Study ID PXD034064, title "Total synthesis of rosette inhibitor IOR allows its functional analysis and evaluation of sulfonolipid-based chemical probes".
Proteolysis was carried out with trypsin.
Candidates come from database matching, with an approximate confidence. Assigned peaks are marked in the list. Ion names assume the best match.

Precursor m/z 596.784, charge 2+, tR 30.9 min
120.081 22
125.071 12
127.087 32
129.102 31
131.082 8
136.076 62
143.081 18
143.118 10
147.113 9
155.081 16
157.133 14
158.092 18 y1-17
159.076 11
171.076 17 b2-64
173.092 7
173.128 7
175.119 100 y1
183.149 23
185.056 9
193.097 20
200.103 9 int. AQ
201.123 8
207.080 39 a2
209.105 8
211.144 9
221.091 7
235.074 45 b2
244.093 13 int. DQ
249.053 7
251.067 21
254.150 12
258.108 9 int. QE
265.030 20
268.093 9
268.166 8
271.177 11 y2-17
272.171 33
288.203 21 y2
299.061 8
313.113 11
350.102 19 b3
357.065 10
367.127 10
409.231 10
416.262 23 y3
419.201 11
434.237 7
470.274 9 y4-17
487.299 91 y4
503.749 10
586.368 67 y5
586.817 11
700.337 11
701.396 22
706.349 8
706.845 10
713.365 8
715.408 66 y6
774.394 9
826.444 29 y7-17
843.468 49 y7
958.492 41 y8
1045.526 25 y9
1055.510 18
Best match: M(+15.99)SDQEVAQLR
Reliability: 0.99
Modifications: oxidation on M1 | Calculated monoisotopic mass: 1191.5554 Da | Matched intensity: 53% | Cleavages seen: 9 of 9 | Protein: RNA helicase (PTSG_00236, F2TVW9) | Residues: 287-296 | Taxon: Salpingoeca rosetta | Neutral mass: 1191.553 Da | Residues the ladder does not order: none